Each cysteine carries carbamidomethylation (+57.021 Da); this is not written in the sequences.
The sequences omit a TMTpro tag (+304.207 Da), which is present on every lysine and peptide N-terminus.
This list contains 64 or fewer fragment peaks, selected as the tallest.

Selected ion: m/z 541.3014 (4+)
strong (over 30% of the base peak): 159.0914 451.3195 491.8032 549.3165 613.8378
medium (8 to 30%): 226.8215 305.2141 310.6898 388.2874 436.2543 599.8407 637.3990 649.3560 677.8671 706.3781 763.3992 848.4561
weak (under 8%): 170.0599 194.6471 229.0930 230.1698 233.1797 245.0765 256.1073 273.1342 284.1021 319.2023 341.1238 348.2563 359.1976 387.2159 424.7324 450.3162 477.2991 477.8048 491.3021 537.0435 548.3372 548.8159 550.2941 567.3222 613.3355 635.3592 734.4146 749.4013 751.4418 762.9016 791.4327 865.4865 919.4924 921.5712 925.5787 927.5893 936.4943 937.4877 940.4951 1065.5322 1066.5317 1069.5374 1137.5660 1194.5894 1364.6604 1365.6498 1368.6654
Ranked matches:
- MNKDEAGGNWK - 99%
Molecular formula: C76[13C]21H155N19[15N]6O27S | Error: -0.3 ppm | Bonds covered: 10 of 10 | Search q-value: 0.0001 | Measured neutral mass: 2161.176 Da | Residues the ladder does not order: none
Fragment assignments: 451.3195 [y1 +K], 637.3990 [y2 +W], 319.2023 [y2++], 751.4418 [y3 +N], 865.4865 [y5 +GG], 436.2543 [b1 +M], 550.2941 [b2 +N], 491.8032 [b3++ +K], 549.3165 [b4++ +D], 613.8378 [b5++ +E], 649.3560 [b6++ +A], 677.8671 [b7++ +G], 706.3781 [b8++ +G], 763.3992 [b9++ +N], 310.6898 [y2-NH3++], 734.4146 [y3-NH3], 791.4327 [y4-NH3], 848.4561 [y5-NH3], 424.7324 [y5-NH3++], 919.4924 [y6-NH3], 537.0435 [parent-NH3++++], 229.0930 [GGN internal], 245.0765 [DE internal], 548.3372 [KD internal], 159.0914 [immonium W], 305.2141 [cleaved tag]

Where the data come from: For digestion, trypsin was used. The peptides were measured on Orbitrap Fusion Lumos.